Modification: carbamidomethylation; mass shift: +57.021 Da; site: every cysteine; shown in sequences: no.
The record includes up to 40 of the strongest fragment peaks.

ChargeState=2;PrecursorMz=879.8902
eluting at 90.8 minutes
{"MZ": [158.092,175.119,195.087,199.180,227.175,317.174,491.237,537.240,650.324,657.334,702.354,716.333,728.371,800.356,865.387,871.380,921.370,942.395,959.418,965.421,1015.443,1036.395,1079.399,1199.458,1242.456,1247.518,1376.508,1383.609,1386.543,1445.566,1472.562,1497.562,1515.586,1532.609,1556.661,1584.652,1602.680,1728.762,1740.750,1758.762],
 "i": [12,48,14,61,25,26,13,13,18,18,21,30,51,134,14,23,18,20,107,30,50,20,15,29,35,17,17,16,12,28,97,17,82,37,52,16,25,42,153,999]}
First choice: LISWYDNEFGYSSR + a sodium ion in place of a proton (+21.982 Da) (site open)
Conf.: 0.40
Neutral mass: 1757.766 Da
What each peak is: 175.119 = y1, 716.333 = y6, 959.418 = y8, 1445.566 = y11, 1532.609 = y12, 227.175 = b2, 800.356 = b6, 1247.518 = b10, 1584.652 = b13, 158.092 = y1-17, 942.395 = y8-17, 1079.399 = y9-17, 1242.456 = y10-17, 1515.586 = y12-17, 199.180 = a2, 1556.661 = a13, 871.380 = precursor-17^2, 1758.762 = precursor

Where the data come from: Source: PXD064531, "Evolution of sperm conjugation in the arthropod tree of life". Sample details: organism: Cuerna striata; material: spermatostyles (pooled from several males); extract: SDS-PAGE gel slice, in-gel tryptic digest; fraction: gel slice 3. The peptides come from proteins digested with trypsin. Instrument = Orbitrap Fusion Lumos.